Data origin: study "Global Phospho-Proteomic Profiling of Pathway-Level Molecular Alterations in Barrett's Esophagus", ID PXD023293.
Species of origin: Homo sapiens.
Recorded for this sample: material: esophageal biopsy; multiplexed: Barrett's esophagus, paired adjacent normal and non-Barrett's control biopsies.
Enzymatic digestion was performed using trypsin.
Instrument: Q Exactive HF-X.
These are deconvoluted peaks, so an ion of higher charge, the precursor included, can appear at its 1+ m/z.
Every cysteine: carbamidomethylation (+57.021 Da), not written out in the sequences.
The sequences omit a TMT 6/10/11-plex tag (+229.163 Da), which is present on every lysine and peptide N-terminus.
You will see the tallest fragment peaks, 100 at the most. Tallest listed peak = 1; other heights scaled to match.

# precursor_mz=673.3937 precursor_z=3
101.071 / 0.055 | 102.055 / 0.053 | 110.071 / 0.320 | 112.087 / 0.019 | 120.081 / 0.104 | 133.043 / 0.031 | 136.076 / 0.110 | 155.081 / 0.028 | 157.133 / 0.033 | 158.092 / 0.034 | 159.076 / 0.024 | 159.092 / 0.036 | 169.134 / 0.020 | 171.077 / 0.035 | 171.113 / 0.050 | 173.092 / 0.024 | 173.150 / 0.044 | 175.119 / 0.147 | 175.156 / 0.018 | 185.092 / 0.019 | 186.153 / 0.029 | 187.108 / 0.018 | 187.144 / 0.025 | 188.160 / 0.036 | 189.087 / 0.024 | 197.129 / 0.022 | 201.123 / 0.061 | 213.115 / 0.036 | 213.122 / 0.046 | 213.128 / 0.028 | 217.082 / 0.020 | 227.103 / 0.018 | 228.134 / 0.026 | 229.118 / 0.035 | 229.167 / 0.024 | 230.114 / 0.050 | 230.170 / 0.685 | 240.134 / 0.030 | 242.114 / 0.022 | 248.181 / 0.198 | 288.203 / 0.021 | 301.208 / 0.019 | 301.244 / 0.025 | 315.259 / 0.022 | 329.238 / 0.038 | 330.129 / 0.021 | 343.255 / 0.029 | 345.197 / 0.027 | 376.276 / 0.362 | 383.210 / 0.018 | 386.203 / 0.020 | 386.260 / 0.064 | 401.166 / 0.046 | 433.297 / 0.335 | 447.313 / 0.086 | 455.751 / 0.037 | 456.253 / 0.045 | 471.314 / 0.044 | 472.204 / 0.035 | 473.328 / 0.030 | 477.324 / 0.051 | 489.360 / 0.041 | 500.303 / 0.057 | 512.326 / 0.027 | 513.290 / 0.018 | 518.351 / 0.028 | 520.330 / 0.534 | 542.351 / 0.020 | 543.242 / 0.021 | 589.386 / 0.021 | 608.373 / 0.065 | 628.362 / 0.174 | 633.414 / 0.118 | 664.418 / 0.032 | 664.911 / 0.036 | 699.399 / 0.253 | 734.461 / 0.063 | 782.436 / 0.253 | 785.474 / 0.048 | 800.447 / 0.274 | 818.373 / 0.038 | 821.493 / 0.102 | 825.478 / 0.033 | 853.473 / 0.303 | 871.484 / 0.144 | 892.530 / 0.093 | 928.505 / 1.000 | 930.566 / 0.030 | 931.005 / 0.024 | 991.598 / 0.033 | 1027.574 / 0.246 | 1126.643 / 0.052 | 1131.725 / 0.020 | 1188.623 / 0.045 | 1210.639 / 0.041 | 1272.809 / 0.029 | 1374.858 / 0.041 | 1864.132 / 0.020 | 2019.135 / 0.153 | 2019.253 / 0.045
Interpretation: GVNQATAGVVASTISGK
P(correct): 99%
Molecular formula: C81[13C]8H154N22[15N]2O28; Monoisotopic mass: 2017.1573 Da; Explained intensity: 64%; Bond coverage: 15 of 16; From protein: Huntingtin-interacting protein 1 (HIP1, O00291); Position in protein: 941-957; Taxon: Homo sapiens; Precursor neutral mass: 2017.159 Da; Order not fixed by the main ion series: G1-V2
Assignments:
101.07: immonium Q
155.08: internal AT-H2O
159.08: internal AS
171.08: internal ST-H2O
171.11: internal VA
173.09: internal AT
189.09: internal ST
201.12: internal IS
228.13: internal AGV
230.11: internal TAG
230.17: tag ion
376.28: y1
386.26: b2
433.30: y2
500.30: b3
520.33: y3
628.36: b4
633.41: y4
699.40: b5
734.46: y5
782.44: b6-H2O
800.45: b6
821.49: y6
853.47: b7-H2O
871.48: b7
892.53: y7
928.51: b8
991.60: y8
1027.57: b9
1126.64: b10